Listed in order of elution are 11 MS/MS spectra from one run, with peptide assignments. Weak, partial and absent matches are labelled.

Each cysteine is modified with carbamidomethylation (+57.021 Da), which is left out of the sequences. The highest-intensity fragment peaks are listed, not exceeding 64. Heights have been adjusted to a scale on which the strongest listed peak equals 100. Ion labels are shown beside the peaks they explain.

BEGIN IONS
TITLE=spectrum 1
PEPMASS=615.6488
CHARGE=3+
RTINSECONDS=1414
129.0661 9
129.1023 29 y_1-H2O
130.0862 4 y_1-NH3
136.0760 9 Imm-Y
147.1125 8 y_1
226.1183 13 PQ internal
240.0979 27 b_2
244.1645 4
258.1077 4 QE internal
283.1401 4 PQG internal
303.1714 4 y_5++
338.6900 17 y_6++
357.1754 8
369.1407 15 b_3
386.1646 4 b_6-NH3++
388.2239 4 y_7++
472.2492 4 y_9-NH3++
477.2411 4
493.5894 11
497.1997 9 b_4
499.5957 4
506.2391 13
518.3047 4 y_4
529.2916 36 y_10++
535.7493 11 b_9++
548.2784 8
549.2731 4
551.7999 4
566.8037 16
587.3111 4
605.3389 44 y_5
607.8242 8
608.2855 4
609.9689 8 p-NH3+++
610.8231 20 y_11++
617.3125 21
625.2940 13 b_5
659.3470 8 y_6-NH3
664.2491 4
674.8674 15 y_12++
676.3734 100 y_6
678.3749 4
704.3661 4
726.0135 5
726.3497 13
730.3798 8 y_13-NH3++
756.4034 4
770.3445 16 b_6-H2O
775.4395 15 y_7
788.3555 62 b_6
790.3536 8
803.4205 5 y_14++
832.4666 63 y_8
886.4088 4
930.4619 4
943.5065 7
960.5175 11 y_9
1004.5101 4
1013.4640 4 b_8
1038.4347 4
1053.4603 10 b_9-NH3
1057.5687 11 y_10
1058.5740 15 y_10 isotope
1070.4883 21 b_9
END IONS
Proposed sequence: [Gln->pyro-Glu]-QQEQKYPQGVASQRSK
Match confidence: very high

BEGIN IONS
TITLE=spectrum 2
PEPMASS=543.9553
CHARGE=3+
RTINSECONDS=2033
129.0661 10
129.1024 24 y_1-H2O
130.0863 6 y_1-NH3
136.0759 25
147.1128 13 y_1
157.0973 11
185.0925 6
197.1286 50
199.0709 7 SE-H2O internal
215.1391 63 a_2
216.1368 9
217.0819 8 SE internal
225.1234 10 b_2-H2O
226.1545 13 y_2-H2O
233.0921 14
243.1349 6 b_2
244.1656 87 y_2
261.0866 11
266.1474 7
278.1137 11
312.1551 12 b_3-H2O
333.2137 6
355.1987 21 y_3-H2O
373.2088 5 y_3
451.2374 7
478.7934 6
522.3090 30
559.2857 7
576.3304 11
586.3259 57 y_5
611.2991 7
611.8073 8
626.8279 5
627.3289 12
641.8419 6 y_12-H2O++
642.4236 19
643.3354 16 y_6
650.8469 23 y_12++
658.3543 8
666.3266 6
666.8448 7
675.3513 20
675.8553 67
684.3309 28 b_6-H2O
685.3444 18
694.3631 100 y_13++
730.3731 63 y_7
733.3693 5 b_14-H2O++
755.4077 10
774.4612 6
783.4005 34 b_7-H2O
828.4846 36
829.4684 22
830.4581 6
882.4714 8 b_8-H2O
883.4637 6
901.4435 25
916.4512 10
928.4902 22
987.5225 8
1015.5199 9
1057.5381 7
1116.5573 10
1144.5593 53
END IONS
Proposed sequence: EISESRVVSGNVEPK
Match confidence: very high

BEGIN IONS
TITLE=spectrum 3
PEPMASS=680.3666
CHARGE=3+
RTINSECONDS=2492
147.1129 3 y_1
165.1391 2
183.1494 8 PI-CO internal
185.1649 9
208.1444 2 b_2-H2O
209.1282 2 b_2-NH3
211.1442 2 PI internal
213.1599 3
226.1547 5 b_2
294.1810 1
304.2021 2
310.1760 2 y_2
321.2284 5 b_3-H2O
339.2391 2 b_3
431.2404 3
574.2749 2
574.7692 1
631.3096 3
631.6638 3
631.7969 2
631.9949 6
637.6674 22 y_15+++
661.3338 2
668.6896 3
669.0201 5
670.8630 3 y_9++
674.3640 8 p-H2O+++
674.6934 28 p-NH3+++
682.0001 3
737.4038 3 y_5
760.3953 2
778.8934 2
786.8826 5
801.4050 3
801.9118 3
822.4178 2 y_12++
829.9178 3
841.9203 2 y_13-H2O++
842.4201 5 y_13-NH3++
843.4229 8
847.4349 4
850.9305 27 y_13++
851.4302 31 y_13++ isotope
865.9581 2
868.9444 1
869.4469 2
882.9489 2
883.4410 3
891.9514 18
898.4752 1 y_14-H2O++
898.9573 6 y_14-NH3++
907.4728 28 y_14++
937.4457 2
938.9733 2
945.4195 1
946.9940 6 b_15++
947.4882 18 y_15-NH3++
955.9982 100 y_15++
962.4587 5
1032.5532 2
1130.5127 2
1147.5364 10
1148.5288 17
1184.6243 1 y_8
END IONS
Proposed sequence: KPIGSSERYQRWLQYK
Match confidence: very high

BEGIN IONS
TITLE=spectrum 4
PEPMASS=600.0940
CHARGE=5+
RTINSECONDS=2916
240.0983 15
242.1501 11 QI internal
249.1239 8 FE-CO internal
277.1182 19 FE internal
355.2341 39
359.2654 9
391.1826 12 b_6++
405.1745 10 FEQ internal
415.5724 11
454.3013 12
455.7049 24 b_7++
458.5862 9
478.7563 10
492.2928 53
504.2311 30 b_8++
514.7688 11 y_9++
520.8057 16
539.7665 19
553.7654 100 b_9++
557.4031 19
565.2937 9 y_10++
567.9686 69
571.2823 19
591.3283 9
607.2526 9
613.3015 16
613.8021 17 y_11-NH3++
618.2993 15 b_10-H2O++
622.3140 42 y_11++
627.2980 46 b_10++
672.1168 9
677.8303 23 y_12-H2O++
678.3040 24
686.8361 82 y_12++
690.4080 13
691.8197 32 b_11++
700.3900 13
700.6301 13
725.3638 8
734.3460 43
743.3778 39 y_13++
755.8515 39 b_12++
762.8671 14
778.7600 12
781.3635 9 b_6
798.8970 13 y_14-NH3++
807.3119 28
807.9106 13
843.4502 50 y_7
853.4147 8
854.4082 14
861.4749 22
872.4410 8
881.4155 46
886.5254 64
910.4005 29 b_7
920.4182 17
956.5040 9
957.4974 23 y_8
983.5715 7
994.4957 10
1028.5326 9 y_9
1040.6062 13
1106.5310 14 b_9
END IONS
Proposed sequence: RKHEDDEPVFEQIENTANPSRCPVK at M+1
Match confidence: high

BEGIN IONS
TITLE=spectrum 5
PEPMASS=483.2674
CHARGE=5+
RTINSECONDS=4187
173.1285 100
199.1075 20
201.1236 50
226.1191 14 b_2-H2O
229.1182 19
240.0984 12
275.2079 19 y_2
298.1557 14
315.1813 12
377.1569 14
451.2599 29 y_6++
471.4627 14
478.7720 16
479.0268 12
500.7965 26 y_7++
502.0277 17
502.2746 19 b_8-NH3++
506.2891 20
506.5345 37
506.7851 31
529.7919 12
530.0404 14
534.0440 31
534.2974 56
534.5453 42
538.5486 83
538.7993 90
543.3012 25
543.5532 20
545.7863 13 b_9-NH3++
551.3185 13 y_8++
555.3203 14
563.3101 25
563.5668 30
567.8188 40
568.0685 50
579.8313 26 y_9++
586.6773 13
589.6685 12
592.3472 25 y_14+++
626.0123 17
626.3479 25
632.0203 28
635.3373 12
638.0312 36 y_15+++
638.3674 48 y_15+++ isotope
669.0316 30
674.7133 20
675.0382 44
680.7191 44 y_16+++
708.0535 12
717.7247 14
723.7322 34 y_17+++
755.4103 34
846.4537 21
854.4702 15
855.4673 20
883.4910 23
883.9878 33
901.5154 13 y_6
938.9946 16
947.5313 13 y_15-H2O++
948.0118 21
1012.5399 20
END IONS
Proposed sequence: [Carbamyl]-TVEQHLRLSFGTVFRHWKK
Match confidence: very high

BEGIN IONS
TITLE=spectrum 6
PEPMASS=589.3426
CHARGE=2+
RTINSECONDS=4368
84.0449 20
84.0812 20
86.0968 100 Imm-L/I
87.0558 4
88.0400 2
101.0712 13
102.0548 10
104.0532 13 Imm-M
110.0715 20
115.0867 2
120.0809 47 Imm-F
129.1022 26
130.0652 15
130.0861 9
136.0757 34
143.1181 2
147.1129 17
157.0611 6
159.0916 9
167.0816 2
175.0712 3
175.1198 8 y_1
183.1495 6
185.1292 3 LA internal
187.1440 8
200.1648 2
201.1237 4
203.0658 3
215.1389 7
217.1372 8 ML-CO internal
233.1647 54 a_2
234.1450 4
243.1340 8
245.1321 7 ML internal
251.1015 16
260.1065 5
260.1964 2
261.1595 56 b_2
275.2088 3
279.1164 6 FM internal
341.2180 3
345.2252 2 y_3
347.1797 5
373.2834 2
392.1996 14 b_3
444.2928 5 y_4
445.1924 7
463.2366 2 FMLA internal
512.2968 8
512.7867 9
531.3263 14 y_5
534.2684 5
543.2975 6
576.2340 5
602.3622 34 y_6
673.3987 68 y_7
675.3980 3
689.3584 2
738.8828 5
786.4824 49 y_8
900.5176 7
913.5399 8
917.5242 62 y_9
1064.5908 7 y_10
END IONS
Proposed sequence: IFMLAASVGIR
Match confidence: very high

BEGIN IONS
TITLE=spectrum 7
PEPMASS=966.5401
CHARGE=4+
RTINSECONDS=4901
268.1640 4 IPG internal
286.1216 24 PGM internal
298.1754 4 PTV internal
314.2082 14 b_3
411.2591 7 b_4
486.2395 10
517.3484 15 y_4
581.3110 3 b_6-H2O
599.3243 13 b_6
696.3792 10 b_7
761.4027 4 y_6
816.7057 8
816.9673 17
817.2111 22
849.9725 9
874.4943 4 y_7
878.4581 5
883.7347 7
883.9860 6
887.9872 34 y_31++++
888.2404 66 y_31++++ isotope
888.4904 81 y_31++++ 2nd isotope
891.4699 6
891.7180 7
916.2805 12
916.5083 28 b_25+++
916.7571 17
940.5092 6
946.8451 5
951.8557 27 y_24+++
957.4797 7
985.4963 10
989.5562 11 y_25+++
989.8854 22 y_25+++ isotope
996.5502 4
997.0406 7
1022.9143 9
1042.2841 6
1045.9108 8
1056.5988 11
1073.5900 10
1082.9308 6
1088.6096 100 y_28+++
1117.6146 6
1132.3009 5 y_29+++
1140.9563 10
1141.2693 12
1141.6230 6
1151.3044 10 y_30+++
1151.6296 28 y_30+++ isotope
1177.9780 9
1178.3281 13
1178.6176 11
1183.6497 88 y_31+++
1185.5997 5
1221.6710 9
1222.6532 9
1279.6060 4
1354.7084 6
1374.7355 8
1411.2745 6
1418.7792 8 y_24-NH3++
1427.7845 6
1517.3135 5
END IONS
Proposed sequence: TVIPGMPTVIPPGLTREQERAYIVQLQIEDLTRK at M+1
Match confidence: moderate
Not ruled out: TVIPGMPTVIPPGLTREQERAYIVQ[Deamidated]LQIEDLTRK (very low); TVIPGMPTVIPPGLTREQ[Deamidated]ERAYIVQLQIEDLTRK (very low)

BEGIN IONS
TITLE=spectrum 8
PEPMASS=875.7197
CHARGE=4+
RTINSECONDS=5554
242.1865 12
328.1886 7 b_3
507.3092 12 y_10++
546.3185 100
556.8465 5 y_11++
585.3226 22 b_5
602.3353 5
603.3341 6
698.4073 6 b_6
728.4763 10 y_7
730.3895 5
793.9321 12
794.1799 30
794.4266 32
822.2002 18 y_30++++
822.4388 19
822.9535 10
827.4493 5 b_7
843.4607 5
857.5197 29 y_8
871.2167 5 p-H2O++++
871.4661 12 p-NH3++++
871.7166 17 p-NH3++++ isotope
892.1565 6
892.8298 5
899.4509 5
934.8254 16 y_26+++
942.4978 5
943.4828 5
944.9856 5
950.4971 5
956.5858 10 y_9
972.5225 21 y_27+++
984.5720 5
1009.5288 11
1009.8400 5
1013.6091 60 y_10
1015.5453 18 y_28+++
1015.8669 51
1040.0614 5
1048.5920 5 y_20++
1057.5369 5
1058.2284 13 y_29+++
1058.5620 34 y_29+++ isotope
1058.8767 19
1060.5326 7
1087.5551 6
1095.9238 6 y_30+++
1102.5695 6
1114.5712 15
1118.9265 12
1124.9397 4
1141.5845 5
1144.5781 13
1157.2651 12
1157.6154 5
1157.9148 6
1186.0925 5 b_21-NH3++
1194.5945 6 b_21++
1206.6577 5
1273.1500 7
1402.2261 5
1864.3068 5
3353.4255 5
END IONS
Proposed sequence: DVIKEIEDFDSLEALRLEGNTVGVEAARVIAK
Match confidence: high

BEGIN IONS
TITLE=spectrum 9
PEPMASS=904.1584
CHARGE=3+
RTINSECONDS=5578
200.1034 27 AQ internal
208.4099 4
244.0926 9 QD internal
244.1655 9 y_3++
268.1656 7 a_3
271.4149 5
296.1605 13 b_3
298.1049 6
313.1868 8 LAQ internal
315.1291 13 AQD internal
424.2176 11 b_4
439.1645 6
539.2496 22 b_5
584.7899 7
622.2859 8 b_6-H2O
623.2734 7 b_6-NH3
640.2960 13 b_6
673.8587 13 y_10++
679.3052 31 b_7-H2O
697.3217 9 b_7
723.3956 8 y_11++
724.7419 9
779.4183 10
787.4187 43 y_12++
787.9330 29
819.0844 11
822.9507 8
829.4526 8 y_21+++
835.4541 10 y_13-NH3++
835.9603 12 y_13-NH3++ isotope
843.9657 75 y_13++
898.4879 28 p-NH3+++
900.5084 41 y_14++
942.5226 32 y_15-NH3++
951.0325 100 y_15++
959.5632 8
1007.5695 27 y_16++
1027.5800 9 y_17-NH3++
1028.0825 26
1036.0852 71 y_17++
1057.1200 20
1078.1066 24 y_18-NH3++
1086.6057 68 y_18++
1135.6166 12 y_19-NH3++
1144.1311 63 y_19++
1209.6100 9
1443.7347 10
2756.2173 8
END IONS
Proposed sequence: [Gln->pyro-Glu]-QLAQDTGLTILQVNNWFINARRR
Match confidence: very high

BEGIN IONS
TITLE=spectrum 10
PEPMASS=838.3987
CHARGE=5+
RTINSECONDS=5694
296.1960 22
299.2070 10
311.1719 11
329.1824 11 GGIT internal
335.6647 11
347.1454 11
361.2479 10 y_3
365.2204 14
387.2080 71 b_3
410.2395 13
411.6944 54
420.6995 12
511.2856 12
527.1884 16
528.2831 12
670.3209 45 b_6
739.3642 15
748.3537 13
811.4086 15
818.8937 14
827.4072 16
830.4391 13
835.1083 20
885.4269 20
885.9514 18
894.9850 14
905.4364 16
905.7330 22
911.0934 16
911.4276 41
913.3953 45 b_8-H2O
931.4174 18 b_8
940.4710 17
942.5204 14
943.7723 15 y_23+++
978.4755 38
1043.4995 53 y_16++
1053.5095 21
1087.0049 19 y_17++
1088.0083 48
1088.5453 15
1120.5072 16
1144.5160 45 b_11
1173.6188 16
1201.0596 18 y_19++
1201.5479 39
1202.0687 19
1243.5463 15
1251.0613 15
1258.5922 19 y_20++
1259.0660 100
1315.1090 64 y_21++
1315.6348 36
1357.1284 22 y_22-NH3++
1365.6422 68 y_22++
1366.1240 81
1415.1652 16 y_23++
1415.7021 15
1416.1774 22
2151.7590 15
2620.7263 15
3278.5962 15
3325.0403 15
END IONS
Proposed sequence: ICLPADCTVGGITVTLDNNSMWNEFYHRSTEMILTK at M+1
Match confidence: low
Not ruled out: ICLPADCTVGGITVTLDNNSMWN[Deamidated]EFYHRSTEMILTK (very low); ICLPADCTVGGITVTLDN[Deamidated]NSMWNEFYHRSTEMILTK (very low); ICLPADCTVGGITVTLDNN[Deamidated]SMWNEFYHRSTEMILTK (very low)

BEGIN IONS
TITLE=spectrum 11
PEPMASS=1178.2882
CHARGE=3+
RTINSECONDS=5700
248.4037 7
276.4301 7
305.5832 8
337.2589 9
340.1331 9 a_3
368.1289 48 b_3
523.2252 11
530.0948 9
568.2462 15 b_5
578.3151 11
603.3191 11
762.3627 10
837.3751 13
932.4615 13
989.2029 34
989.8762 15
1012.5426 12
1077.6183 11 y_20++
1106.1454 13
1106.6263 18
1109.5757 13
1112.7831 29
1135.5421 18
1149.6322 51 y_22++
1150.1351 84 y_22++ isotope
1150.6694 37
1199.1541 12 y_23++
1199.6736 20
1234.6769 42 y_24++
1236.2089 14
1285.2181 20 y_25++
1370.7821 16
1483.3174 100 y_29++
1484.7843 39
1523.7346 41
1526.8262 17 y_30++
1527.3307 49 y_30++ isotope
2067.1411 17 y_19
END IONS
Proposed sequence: GM[Oxidation]YLSPEGLTAVSGSPDLANLTLRGLDSQLISLK
Match confidence: high

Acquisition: The sample was sourced from Homo sapiens. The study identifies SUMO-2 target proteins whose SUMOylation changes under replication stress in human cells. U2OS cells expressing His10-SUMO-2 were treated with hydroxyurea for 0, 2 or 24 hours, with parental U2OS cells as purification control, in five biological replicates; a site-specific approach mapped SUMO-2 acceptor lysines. Sample conditions: strain: U2OS; treatment: hydroxyurea; time: 24 h; extract: His10-SUMO-2 conjugate purification (denaturing). The peptides come from proteins digested with trypsin. The technique used to fragment the peptides was HCD.